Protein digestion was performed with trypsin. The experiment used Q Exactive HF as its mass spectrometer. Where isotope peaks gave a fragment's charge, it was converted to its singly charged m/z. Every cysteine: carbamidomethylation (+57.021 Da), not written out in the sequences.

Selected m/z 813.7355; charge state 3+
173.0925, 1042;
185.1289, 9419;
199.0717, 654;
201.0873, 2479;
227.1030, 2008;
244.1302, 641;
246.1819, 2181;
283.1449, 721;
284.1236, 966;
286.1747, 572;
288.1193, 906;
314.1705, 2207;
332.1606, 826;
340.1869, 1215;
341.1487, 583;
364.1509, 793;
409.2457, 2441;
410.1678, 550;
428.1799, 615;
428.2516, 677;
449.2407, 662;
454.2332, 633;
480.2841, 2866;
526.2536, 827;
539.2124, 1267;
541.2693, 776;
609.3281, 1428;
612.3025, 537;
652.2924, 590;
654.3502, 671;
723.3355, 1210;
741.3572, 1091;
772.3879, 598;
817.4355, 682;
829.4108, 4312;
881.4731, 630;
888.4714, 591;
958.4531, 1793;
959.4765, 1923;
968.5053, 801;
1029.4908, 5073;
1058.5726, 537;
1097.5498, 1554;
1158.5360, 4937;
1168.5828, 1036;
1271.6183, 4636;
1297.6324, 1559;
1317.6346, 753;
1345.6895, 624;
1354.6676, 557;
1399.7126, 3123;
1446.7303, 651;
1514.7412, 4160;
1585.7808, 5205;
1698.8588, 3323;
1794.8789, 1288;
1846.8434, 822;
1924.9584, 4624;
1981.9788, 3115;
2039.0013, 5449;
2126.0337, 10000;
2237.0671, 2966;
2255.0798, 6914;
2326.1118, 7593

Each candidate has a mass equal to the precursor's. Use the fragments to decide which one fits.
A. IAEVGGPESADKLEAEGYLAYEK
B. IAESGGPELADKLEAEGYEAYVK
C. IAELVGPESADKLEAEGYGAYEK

B
How many b and y ions match? 5 for A, 24 for B and 5 for C.

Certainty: 0.99
Annotated peaks:
- 246.18: y2+
- 409.25: y3+
- 480.28: y4+
- 609.33: y5+
- 772.39: y6+
- 829.41: y7+
- 958.45: y8+
- 1029.49: y9+
- 1158.54: y10+
- 1271.62: y11+
- 1399.71: y12+
- 1514.74: y13+
- 1585.78: y14+
- 1698.86: y15+
- 1924.96: y17+
- 1981.98: y18+
- 2039.00: y19+
- 2126.03: y20+
- 2255.08: y21+
- 2326.11: y22+
- 185.13: b2+
- 314.17: b3+
- 612.30: b7+
- 1168.58: b12+
- 2237.07: y21-H2O+
- 723.34: b8-H2O+
- 286.17: a3+
- 173.09: internal-AE-CO
- 201.09: internal-AE
- 227.10: internal-PE
- 244.13: internal-DK
- 284.12: internal-GPE
- 288.12: internal-AES
- 340.19: internal-PEL
- 341.15: internal-GGPE
- 364.15: internal-YEA
- 428.25: internal-LADK
- 526.25: internal-PELAD
- 654.35: internal-PELADK